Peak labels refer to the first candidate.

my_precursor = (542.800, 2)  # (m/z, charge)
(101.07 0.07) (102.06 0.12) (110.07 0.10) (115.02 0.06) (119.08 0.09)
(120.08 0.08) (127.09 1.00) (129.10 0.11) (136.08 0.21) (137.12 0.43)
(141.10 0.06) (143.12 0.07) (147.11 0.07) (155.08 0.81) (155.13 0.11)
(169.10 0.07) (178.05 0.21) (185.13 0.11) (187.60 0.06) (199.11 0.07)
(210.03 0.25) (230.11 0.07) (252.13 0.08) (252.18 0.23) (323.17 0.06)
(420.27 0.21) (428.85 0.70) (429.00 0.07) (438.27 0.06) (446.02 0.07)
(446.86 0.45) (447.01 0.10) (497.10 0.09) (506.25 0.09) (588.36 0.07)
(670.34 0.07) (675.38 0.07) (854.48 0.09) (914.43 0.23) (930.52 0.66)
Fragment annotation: 127.09 -> a(2)+, 155.08 -> b(2)+, 930.52 -> y(10)+, 137.12 -> y(1)-H2O+, 252.18 -> y(2)+, 420.27 -> y(4)+, 155.13 -> y(1)+, 252.13 -> b(3)+, 588.36 -> y(6)+, 169.10 -> int(PA), 141.10 -> int(PA-CO), 323.17 -> b(4)+
Suggested sequence: GPPASSPAPAPK(+8) [very strong, 99%]
Formula: C42[13C]6H77N11[15N]2O15 | Calculated mass: 1083.5804 Da | Cleavages seen: 7 of 11 | Neutral mass: 1083.585 Da | Residues the ladder does not order: G1-P2, P7-A8, P9-A10

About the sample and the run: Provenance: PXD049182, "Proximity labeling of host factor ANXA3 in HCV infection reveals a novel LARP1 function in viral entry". Conditions of this sample: organism: Homo sapiens; hepatitis C virus; strain: Huh7.5; material: cell lysate streptavidin pull-down; extract: biotinylated proteins, streptavidin enrichment, in-gel trypsin digest. The proteins were cleaved with trypsin. For these measurements the instrument was Q Exactive and fragmentation was done by HCD.